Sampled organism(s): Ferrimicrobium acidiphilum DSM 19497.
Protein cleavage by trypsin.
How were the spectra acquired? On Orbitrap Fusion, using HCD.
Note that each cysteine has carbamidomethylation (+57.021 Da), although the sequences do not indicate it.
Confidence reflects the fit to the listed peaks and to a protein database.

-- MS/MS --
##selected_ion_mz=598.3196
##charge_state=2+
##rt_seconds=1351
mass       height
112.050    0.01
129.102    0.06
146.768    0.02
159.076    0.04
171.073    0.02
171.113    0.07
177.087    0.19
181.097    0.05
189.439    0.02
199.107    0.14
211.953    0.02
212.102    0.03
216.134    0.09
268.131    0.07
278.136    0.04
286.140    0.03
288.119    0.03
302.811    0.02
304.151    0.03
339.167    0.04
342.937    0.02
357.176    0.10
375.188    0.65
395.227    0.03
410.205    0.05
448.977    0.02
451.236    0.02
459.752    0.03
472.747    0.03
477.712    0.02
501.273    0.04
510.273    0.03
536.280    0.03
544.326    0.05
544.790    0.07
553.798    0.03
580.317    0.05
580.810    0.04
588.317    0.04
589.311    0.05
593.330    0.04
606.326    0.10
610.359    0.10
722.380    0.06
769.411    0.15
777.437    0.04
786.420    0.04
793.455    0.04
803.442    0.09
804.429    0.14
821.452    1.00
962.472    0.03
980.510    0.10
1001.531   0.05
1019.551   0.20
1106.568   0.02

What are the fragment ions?
159.076 y(2)-H2O | 177.087 y(2) | 199.107 b(2)-NH3 | 212.102 internal-PN | 216.134 b(2) | 268.131 internal-PTS-H2O | 278.136 y(3) | 286.140 internal-PTS | 357.176 y(4)-H2O | 375.188 y(4) | 395.227 internal-PPTV | 410.205 b(4)-NH3 | 451.236 b(9)-NH3++ | 459.752 b(9)++ | 501.273 b(10)-H2O++ | 510.273 b(10)++ | 544.790 b(11)-H2O++ | 553.798 b(11)++ | 589.311 prec-H2O++ | 593.330 internal-PPTVPT | 606.326 internal-PNPPTV | 722.380 b(7) | 769.411 y(8) | 793.455 a(8) | 803.442 b(8)-H2O | 804.429 b(8)-NH3 | 821.452 b(8) | 980.510 y(10) | 1001.531 b(10)-H2O | 1019.551 b(10) | 1106.568 b(11)

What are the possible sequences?
SKPNPPTVPTSA (very high, 99%)

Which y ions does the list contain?
y2, y3, y4, y8 and y10.

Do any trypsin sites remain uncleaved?
None were missed.

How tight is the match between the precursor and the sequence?
Theoretical m/z 598.3195; mass error +0.2 ppm.